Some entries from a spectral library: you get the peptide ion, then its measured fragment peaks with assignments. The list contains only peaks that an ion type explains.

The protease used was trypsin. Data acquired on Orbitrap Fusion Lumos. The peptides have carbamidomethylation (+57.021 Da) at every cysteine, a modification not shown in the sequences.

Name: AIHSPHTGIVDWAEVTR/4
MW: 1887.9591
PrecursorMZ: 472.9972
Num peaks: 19
157.13 102 a2
159.09 426 imm(W)
175.12 220 y1
183.11 86 internal-VT-18
201.12 59 internal-VT
259.14 123 y2-17
276.17 195 y2
322.19 126 b3
375.24 401 y3
409.22 71 b4
486.27 144 y4-18
504.28 915 y4
575.31 413 y5
783.39 126 b8-18
801.41 365 b8
807.40 999 b15(2+)
886.49 225 a9
914.48 273 b9
1128.58 717 b11
Confidence: high

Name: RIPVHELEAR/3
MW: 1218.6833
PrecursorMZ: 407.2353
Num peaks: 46
112.09 35 imm(R-17)
157.11 42 y1-18
158.09 64 y1-17
169.13 34 internal-PV-28
175.12 149 y1
183.15 25 internal-IP-28
197.13 33 internal-PV
201.09 15 internal-EA
211.14 13 internal-IP
215.14 51 internal-EL-28
225.12 24 internal-EL-18
229.13 72 y2-17
239.11 28 internal-HE-28
242.20 71 a2
243.13 51 internal-EL
246.16 332 y2
249.10 20 internal-HE-18
253.17 34 b2-17
267.11 52 internal-HE
270.19 326 b2
350.22 11 b3-17
354.17 27 internal-ELE-18
357.19 21 y3-18
358.17 25 y3-17
367.25 56 b3
372.18 21 internal-ELE
375.20 118 y3
438.32 856 a4
449.29 48 b4-17
466.31 999 b4
471.26 23 y4-17
488.28 400 y4
509.24 22 internal-HELE
575.38 117 a5
599.31 127 y5-18
603.37 320 b5
617.32 638 y5
704.42 46 a6
732.41 178 b6
737.36 17 y6-17
754.38 373 y6
817.50 11 a7
845.50 30 b7
853.46 28 y7
950.50 34 y8
1219.69 74 precursor
Confidence: high

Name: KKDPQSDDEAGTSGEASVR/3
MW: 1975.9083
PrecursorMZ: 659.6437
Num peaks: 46
159.08 34 internal-GT
175.12 137 y1
201.09 29 internal-EA
203.07 42 internal-SD
226.12 115 internal-PQ
245.08 56 internal-DE
257.16 38 y2-17
257.20 30 b2
274.19 48 y2
318.09 46 internal-SDD
344.19 36 y3-17
361.22 85 y3
372.23 106 b3
400.20 28 b7(2+)
415.23 30 y4-17
428.18 71 internal-DPQS
432.26 362 y4
543.21 129 internal-PQSDD
561.30 174 y5
597.33 69 b5
618.32 770 y6
671.30 28 b13-18(2+)
687.34 59 y7-18
688.33 31 y7-17
705.36 999 y7
799.39 77 b7
806.40 318 y8
845.41 358 y9-18
863.43 931 y9
896.41 27 b8-18
897.40 71 b8-17
914.43 291 b8
916.45 137 y10-18
934.46 357 y10
1015.47 55 a9
1025.46 74 b9-18
1043.47 240 b9
1045.50 74 y11-18
1063.52 63 y11
1096.49 36 b10-18
1114.51 162 b10
1171.52 67 b11
1178.55 33 y12
1254.58 58 b12-18
1362.59 41 y14-18
1380.61 53 y14
Confidence: high

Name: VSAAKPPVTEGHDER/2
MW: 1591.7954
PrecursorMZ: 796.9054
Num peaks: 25
169.10 37 b2-18
175.12 54 y1
187.11 18 b2
195.11 15 internal-PP
200.14 72 internal-AK
230.11 19 internal-SAA
240.13 197 b3-18
258.14 82 b3
294.18 16 internal-PPV
301.19 32 a4
304.16 153 y2
329.18 42 b4
419.19 12 y3
520.24 21 y9(2+)
524.27 21 internal-PPVTE
556.24 12 y4
613.27 79 y5
742.30 16 y6
843.35 56 y7
942.43 28 y8
1039.47 187 y9
1118.51 43 y10-18
1119.51 78 y10-17
1136.52 999 y10
1264.63 22 y11
Confidence: high